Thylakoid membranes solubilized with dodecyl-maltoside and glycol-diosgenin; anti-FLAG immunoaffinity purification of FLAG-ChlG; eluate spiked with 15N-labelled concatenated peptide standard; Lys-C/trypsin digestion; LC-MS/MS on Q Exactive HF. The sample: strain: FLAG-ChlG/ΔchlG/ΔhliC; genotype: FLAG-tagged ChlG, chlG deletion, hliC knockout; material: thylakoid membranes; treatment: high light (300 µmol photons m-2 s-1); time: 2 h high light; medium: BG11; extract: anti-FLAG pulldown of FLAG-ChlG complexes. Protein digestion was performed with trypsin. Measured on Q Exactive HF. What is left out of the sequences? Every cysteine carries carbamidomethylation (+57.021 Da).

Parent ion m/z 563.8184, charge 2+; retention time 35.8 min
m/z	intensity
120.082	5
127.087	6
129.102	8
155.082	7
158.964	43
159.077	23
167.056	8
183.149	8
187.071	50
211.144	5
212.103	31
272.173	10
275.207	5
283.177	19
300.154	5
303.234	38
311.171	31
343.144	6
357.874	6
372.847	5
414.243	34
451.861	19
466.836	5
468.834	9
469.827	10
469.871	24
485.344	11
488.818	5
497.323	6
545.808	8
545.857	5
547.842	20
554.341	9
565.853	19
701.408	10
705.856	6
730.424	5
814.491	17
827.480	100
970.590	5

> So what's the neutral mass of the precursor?
First m/z − 1.00728, then × 2: 1125.622 Da.

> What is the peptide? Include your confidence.
DALPNMPIKK
Posterior probability: 0.99

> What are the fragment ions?
129.10: y1-H2O
159.08: a2
187.07: b2
275.21: y2
300.15: b3
343.14: int(PNM)
414.24: y7 2+
485.34: y4
730.42: y6
827.48: y7

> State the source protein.
Large ribosomal subunit protein uL14 (rplN, P73310), residues 45 to 54.

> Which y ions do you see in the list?
y2, y4, y6 and y7.

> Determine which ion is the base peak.
m/z 827.480 is y7: the last 7 residues (PNMPIKK), charge 1+.

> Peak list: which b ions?
b2 and b3.